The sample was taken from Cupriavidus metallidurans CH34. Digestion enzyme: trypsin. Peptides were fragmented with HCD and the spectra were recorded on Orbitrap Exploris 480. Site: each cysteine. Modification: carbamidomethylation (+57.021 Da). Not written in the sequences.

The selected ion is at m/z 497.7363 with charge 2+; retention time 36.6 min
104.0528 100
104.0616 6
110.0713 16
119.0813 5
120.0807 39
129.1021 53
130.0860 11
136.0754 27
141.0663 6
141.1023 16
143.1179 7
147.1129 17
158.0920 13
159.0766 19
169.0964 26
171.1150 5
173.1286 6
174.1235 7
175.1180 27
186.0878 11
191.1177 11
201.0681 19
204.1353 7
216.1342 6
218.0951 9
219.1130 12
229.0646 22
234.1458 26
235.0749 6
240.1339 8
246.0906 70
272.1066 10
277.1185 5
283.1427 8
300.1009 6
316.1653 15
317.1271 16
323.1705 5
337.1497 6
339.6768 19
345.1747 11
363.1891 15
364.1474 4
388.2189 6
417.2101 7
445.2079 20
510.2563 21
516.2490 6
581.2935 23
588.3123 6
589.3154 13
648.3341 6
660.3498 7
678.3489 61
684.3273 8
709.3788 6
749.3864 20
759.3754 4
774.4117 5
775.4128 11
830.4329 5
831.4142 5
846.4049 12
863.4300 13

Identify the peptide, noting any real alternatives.
MNAPAFESK
Estimated probability: 99%
Could also be: nothing close

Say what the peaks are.
y1 147.1129, y2 234.1458, y3 363.1891, y4 510.2563, y5 581.2935, y6 678.3489, y6++ 339.6768, y7 749.3864, y8 863.4300, b2 246.0906, b3 317.1271, y1-H2O 129.1021, y1-NH3 130.0860, y2-H2O 216.1342, y3-H2O 345.1747, y8-NH3 846.4049, b2-NH3 229.0646, b3-NH3 300.1009, a2 218.0951, internal AP-CO 141.1023, internal NA-CO 158.0920, internal AP 169.0964, internal NA 186.0878, internal AF-CO 191.1177, internal AF 219.1130, internal APA 240.1339, internal FE 277.1185, internal NAP 283.1427, internal PAF 316.1653, internal PAFE 445.2079, M immonium 104.0528, F immonium 120.0807

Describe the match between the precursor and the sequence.
Against the calculated m/z of 497.7368, the error is -0.9 ppm.

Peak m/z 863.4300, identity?
The peak at m/z 863.4300 is assigned to y8, which represents the last 8 residues (NAPAFESK), charge 1+.

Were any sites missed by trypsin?
Missed cleavages: none.